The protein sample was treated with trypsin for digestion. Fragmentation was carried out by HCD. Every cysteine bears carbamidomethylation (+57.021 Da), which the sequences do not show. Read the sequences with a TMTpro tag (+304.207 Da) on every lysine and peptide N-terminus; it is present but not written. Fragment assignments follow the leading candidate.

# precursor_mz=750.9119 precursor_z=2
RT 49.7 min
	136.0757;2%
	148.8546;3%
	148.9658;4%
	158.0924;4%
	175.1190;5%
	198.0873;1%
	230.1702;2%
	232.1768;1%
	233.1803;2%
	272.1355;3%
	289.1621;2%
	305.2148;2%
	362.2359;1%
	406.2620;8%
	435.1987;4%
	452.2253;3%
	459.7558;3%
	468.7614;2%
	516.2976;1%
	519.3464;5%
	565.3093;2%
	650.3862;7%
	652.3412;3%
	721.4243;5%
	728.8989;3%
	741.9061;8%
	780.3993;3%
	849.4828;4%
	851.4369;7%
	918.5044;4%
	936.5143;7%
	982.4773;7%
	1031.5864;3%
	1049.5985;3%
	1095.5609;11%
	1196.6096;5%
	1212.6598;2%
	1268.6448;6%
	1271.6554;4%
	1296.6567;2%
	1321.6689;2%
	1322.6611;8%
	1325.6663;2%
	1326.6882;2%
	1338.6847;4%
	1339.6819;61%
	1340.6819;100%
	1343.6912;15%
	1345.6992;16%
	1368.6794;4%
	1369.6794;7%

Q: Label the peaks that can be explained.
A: 175.1190 y1 +R | 289.1621 y3 +GG | 452.2253 y4 +Y | 565.3093 y5 +I | 652.3412 y6 +S | 780.3993 y7 +Q | 851.4369 y8 +A | 982.4773 y9 +M | 1095.5609 y10 +L | 406.2620 b1 +T | 519.3464 b2 +L | 650.3862 b3 +M | 721.4243 b4 +A | 849.4828 b5 +Q | 936.5143 b6 +S | 1049.5985 b7 +I | 1212.6598 b8 +Y | 158.0924 y1-NH3 | 272.1355 y3-NH3 | 435.1987 y4-NH3 | 918.5044 b6-H2O | 1031.5864 b7-H2O | 741.9061 precursor-H2O++ | 136.0757 immonium Y | 305.2148 intact tag

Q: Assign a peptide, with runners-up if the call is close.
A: TLMAQSIYGGR
How sure: almost certain, 99%

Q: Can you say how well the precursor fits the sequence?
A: With a calculated m/z of 750.9118, the error comes to +0.1 ppm.

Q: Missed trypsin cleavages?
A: Zero.

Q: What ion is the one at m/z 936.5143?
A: The annotation at m/z 936.5143 is b6, which stands for the first 6 residues (TLMAQS), charge 1+.